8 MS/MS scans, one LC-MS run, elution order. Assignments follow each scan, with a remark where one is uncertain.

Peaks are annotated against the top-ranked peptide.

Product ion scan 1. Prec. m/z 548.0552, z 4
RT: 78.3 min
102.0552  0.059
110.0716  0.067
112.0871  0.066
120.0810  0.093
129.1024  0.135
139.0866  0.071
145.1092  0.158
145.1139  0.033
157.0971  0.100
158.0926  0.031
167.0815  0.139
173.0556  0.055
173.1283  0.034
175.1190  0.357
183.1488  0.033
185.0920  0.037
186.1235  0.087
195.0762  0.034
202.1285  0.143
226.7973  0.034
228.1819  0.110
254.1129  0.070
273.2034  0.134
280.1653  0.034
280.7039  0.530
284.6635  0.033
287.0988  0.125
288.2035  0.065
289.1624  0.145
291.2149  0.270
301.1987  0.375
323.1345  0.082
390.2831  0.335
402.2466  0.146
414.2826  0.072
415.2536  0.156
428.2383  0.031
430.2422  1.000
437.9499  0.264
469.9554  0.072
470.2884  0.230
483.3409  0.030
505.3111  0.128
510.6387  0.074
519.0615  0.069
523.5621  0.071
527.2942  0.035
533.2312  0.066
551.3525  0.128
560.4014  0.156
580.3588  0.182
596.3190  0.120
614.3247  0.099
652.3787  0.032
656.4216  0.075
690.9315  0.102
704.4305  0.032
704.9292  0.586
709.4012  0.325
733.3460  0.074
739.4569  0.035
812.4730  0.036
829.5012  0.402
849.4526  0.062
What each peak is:
175.1190  y1
560.4014  y3
280.7039  y3 2+
829.5012  y6
415.2536  y6 2+
551.3525  y7 2+
656.4216  y9 2+
437.9499  y9 3+
202.1285  b1
301.1987  b2
430.2422  b3
527.2942  b4
614.3247  b5
158.0926  y1-NH3
812.4730  y6-NH3
690.9315  y10-H3PO4 2+
739.4569  y11-H3PO4 2+
596.3190  b5-H2O
273.2034  a2
402.2466  a3
523.5621  precursor-H3PO4 4+
157.0971  internal PS-CO
167.0815  internal PS-H2O
173.0556  internal GD
185.0920  internal PS
483.3409  internal PIK(+144.10)
102.0552  E immonium
112.0871  R-NH3 immonium
145.1092  whole tag
Peptide: (+144.10)-GVEPSPS(+79.97)PIK(+144.10)PGDIK(+144.10)R 99%

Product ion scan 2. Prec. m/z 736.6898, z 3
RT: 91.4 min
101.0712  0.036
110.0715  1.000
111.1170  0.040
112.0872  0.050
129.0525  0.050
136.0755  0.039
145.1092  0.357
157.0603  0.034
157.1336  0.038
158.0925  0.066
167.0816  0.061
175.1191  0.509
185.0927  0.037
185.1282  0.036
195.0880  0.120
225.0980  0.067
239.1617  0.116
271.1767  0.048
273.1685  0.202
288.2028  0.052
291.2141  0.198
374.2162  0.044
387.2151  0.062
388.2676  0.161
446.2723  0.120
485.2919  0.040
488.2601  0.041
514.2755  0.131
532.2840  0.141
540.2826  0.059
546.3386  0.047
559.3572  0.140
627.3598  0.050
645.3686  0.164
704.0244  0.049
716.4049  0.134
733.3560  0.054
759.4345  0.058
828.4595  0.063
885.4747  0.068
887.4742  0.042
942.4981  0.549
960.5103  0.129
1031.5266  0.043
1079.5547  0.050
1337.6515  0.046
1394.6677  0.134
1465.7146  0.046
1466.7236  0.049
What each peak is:
175.1191  y1
288.2028  y2
446.2723  y4
559.3572  y5
759.4345  y7
273.1685  b1
374.2162  b2
532.2840  b4
645.3686  b5
716.4049  b6
887.4742  b9
1031.5266  b11
158.0925  y1-NH3
271.1767  y2-NH3
828.4595  y8-H3PO4
885.4747  y9-H3PO4
942.4981  y10-H3PO4
1079.5547  y11-H3PO4
540.2826  y11-H3PO4 2+
1337.6515  y15-H3PO4
1394.6677  y16-H3PO4
1465.7146  y17-H3PO4
733.3560  y17-H3PO4 2+
514.2755  b4-H2O
627.3598  b5-H2O
704.0244  precursor-H3PO4 3+
157.1336  internal LA-CO
185.1282  internal LA
195.0880  internal HG
225.0980  internal SH
101.0712  Q immonium
110.0715  H immonium
112.0872  R-NH3 immonium
145.1092  whole tag
1466.7236  y17-H3PO4 iso1
Peptide: (+144.10)-QTGTLAGGGGSHGGS(+79.97)AELSALR 99%

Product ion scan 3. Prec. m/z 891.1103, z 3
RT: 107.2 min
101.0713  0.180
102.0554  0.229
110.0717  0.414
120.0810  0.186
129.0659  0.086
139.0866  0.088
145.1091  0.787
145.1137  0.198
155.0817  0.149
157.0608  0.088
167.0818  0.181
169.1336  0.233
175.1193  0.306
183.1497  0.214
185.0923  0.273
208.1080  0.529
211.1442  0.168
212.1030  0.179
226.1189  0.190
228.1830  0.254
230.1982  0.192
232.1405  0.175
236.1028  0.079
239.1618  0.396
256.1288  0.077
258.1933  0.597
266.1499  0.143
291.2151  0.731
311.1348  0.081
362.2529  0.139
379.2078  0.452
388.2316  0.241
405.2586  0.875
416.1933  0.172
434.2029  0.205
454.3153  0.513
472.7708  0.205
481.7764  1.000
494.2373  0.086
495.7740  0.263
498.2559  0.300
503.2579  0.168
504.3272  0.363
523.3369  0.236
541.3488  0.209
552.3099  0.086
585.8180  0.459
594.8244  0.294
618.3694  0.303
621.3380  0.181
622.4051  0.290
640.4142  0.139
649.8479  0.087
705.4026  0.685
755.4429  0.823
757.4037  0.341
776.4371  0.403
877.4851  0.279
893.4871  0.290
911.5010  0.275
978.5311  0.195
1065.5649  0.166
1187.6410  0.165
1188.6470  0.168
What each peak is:
291.2151  y1
405.2586  y2
504.3272  y3
618.3694  y4
705.4026  y5
776.4371  y6
877.4851  y7
978.5311  y8
1065.5649  y9
258.1933  b1
454.3153  b3
541.3488  b4
640.4142  b5
755.4429  b6
388.2316  y2-NH3
523.3369  b4-H2O
622.4051  b5-H2O
911.5010  b8-H3PO4
230.1982  a1
101.0713  internal AG-CO
129.0659  internal AG
498.2559  internal PVSVD
145.1091  whole tag
Peptide: (+144.10)-LPVSVDSS(+79.97)PPTAGSSSTTASNVNK(+144.10) 65%; or (+144.10)-LPVSVDS(+79.97)SPPTAGSSSTTASNVNK(+144.10) 30%

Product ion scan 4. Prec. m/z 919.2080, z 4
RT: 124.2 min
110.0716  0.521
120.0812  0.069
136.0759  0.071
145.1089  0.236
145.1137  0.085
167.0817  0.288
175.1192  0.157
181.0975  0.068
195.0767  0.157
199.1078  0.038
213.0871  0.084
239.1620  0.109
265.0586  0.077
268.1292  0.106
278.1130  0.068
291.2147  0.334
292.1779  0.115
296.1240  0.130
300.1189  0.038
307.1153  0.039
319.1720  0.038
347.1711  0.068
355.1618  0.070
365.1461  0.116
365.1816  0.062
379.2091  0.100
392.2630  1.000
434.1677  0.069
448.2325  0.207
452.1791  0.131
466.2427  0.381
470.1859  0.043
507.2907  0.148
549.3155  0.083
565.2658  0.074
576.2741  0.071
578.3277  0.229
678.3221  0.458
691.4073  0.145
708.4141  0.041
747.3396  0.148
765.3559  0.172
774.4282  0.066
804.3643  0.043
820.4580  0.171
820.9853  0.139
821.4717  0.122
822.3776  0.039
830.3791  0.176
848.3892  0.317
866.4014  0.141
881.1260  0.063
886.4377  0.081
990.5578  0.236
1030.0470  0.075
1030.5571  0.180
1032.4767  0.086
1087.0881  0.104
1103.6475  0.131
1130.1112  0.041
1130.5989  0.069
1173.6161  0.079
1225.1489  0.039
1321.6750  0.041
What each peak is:
291.2147  y1
392.2630  y2
507.2907  y3
578.3277  y4
691.4073  y5
820.4580  y6
990.5578  y8
1103.6475  y9
820.9853  y12 2+
1030.0470  y16 2+
1130.1112  y18 2+
1173.6161  y19 2+
292.1779  b1
379.2091  b2
466.2427  b3
678.3221  b5
765.3559  b6
866.4014  b7
448.2325  b3-H2O
747.3396  b6-H2O
848.3892  b7-H2O
1032.4767  b9-H3PO4
181.0975  internal TP-H2O
199.1078  internal TP
213.0871  internal PD
265.0586  internal PS(+79.97)
300.1189  internal SPD
110.0716  H immonium
120.0812  F immonium
145.1089  whole tag
1030.5571  y16 2+ iso1
Peptide: (+144.10)-FSSPDSTPS(+79.97)PTSSLSSEDK(+144.10)QHLAVELADTK(+144.10) 85%; or none of these 15%

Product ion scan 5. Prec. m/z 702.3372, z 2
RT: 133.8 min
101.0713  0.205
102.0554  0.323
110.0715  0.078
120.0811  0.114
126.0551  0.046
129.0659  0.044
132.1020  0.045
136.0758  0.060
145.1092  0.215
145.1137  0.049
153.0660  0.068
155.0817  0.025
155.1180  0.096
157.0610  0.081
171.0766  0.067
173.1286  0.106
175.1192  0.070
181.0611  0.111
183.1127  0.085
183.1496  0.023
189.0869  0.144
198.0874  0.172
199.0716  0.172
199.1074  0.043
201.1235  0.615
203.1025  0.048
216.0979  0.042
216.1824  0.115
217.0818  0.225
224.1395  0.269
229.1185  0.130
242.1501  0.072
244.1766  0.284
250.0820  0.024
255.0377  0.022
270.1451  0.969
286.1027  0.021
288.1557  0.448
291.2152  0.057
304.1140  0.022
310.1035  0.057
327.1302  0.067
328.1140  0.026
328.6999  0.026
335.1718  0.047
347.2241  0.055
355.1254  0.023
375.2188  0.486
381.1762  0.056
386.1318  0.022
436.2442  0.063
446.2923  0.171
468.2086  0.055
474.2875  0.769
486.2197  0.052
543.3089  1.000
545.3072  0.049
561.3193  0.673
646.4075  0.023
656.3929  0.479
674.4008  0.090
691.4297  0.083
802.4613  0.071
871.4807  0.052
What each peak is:
132.1020  y1
386.1318  y3
244.1766  b1
375.2188  b2
474.2875  b3
561.3193  b4
674.4008  b5
802.4613  b6
201.1235  y2-H3PO4
288.1557  y3-H3PO4
543.3089  b4-H2O
656.3929  b5-H2O
871.4807  b7-H2O
216.1824  a1
347.2241  a2
446.2923  a3
646.4075  a5
189.0869  internal SE-CO
198.0874  internal QS-H2O
199.0716  internal SE-H2O
216.0979  internal QS
217.0818  internal SE
242.1501  internal IQ
255.0377  internal SS(+79.97)
286.1027  internal SES-H2O
304.1140  internal SES
101.0713  Q immonium
102.0554  E immonium
145.1092  whole tag
Peptide: (+144.10)-VMVSIQSESS(+79.97)L 55%; or (+144.10)-VMVSIQS(+79.97)ESSL 30%; or (+144.10)-VMVSIQSES(+79.97)SL 15%

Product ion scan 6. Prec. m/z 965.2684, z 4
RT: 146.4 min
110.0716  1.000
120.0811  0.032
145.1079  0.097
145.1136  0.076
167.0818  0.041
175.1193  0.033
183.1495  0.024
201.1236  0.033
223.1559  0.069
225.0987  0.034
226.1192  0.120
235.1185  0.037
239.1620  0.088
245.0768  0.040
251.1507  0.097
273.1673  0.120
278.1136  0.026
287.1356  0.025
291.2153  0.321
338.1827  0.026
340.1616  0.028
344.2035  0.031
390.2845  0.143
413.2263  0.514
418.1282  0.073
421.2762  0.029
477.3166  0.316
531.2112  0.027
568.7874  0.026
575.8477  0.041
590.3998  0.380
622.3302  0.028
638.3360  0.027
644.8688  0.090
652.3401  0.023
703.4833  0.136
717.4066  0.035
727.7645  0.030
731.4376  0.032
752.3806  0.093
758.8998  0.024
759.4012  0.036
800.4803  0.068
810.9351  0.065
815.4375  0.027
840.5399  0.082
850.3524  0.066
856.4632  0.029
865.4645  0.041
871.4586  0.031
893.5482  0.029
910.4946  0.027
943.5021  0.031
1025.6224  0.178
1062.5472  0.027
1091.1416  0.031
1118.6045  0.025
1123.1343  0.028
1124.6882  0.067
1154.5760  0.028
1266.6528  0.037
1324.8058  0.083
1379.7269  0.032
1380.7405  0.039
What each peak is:
291.2153  y1
390.2845  y2
477.3166  y3
239.1620  y3 2+
590.3998  y4
703.4833  y5
840.5399  y6
1025.6224  y8
1124.6882  y9
1324.8058  y11
731.4376  y12 2+
273.1673  b1
344.2035  b2
850.3524  b6
413.2263  b3-H3PO4
638.3360  b5-H3PO4
752.3806  b6-H3PO4
865.4645  b7-H3PO4
1266.6528  b12-H3PO4
1379.7269  b13-H3PO4
758.8998  b14-H3PO4 2+
871.4586  b16-H3PO4 2+
201.1236  internal SL
223.1559  internal LH-CO
225.0987  internal HS
226.1192  internal PQ
235.1185  internal HP
251.1507  internal LH
338.1827  internal LHS
340.1616  internal PQN
110.0716  H immonium
145.1079  whole tag
759.4012  b14-H3PO4 2+ iso1
1380.7405  b13-H3PO4 iso1
Peptide: (+144.10)-QAS(+79.97)PQNLGSSGLLHPQM(+15.99)SPLLHSLVGQHILSVK(+144.10) 99%

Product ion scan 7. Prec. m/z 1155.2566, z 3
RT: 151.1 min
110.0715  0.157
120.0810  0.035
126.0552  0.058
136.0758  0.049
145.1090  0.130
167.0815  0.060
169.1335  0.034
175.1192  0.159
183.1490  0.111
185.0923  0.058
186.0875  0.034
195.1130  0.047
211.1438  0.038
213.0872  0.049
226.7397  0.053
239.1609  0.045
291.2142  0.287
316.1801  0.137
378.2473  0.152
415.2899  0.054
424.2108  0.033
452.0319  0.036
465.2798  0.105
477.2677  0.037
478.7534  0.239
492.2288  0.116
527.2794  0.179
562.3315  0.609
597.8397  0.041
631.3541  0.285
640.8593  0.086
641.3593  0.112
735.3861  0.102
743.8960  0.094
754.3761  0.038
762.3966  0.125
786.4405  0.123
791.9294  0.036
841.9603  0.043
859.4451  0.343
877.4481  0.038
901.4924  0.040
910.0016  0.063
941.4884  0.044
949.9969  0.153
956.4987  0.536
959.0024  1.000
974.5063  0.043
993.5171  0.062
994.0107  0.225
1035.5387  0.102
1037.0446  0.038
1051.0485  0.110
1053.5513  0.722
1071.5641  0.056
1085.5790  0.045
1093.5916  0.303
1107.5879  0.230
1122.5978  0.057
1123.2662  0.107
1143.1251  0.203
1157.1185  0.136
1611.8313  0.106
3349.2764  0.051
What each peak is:
291.2142  y1
378.2473  y2
465.2798  y3
562.3315  y4
786.4405  b5
743.8960  b12 2+
901.4924  b15 2+
959.0024  b16 2+
1051.0485  b18 2+
1107.5879  b19 2+
1157.1185  b20 2+
631.3541  y5-H3PO4
316.1801  y5-H3PO4 2+
762.3966  y6-H3PO4
859.4451  y7-H3PO4
956.4987  y8-H3PO4
478.7534  y8-H3PO4 2+
1053.5513  y9-H3PO4
527.2794  y9-H3PO4 2+
477.2677  b7-NH3 2+
597.8397  b9-NH3 2+
640.8593  b10-H2O 2+
641.3593  b10-NH3 2+
735.3861  b12-NH3 2+
791.9294  b13-NH3 2+
841.9603  b14-H2O 2+
949.9969  b16-H2O 2+
993.5171  b17-H2O 2+
994.0107  b17-NH3 2+
1122.5978  precursor-H3PO4 3+
167.0815  internal SP-H2O
183.1490  internal PI-CO
185.0923  internal SP
195.1130  internal PP
211.1438  internal PI
145.1090  whole tag
Peptide: (+144.10)-RREAEALLQSMGLTTDSPIVPPPMS(+79.97)PSSK(+144.10) 99%

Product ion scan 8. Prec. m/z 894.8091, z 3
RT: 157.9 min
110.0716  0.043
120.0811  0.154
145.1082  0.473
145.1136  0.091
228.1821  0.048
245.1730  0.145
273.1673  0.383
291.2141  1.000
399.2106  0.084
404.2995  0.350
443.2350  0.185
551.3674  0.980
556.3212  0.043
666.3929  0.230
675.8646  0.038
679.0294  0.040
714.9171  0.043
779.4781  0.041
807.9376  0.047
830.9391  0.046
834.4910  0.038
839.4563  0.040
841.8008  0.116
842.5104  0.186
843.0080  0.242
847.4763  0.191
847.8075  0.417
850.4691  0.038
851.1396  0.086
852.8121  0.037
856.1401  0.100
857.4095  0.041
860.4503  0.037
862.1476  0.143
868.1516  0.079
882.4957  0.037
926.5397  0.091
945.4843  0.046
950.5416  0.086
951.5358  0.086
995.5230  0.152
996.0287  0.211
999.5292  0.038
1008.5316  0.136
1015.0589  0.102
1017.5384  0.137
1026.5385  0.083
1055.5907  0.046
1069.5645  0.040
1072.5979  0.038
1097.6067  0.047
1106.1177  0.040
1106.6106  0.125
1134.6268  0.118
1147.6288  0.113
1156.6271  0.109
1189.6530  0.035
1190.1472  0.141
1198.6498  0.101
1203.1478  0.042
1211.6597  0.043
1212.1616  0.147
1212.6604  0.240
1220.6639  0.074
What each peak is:
291.2141  y1
404.2995  y2
551.3674  y3
666.3929  y4
779.4781  y5
926.5397  y6
1055.5907  y7
714.9171  y9 2+
842.5104  y11 2+
950.5416  y13 2+
1015.0589  y14 2+
273.1673  b1
1106.1177  y16-H3PO4 2+
443.2350  b3-H3PO4
556.3212  b4-H3PO4
1017.5384  b15-H3PO4 2+
1147.6288  b17-H3PO4 2+
245.1730  a1
862.1476  precursor-H3PO4 3+
120.0811  F immonium
145.1082  whole tag
843.0080  y11 2+ iso1
Peptide: (+144.10)-QTS(+79.97)IETDRVTK(+144.10)EFIDFLK(+144.10) 90%; or (+144.10)-QT(+79.97)SIETDRVTK(+144.10)EFIDFLK(+144.10) 10%

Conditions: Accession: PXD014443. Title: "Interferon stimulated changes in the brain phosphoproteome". The analysed material came from Mus musculus. Urea/thiourea lysis, reduction/alkylation, trypsin digestion, 4-plex iTRAQ labelling, phosphopeptide enrichment into single, multi and non-phosphorylated pools, offline HILIC fractionation (10 fractions), DDA on Q Exactive Plus. Sample conditions: material: primary astrocytes; extract: singly phosphorylated peptides; fraction: 2. Proteins were subjected to digestion with trypsin.